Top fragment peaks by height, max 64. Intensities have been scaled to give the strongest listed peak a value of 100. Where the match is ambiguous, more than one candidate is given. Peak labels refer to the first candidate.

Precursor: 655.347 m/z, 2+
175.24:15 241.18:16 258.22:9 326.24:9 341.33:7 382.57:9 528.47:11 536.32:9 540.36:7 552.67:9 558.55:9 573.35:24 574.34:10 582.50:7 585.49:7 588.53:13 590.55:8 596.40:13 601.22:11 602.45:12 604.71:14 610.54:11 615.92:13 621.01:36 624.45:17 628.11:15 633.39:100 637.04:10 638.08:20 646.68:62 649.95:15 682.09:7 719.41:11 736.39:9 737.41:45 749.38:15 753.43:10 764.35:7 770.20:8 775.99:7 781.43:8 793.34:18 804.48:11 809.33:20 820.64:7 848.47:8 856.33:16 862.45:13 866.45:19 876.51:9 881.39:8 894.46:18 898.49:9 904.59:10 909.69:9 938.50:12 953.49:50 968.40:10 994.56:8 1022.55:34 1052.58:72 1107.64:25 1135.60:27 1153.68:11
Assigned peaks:
175.24 → y1
241.18 → b2-NH3
258.22 → b2
573.35 → b5
574.34 → y5
646.68 → precursor-H2O²⁺
719.41 → y6-H2O or b6-NH3
736.39 → b6
737.41 → y6
793.34 → b7
848.47 → y7-H2O
866.45 → y7
876.51 → b8-H2O
894.46 → b8
953.49 → y8
994.56 → a9
1022.55 → b9
1052.58 → y9
1107.64 → a10
1135.60 → b10
Best match: TRVSEYGTQLR
Posterior probability: 99%
Other candidates: n/a
Mods: none | Calculated monoisotopic mass: 1308.6786 Da | Share of listed intensity explained: 45% | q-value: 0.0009 | Stretches of unproven order: T1-R2

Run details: Sample details: run type: fraction series; organism: Candidatus Nanohaloarchaeum antarcticus with Halorubrum lacusprofundi (enrichment co-culture); material: cells (whole cell protein extract); extract: SDS-PAGE gel slice, in-gel trypsin digest; fraction: gel slice below 52 kDa. For digestion, trypsin was used. MS used: Orbitrap Fusion Lumos. Low-resolution MS/MS; allow 0.5 m/z on fragment masses.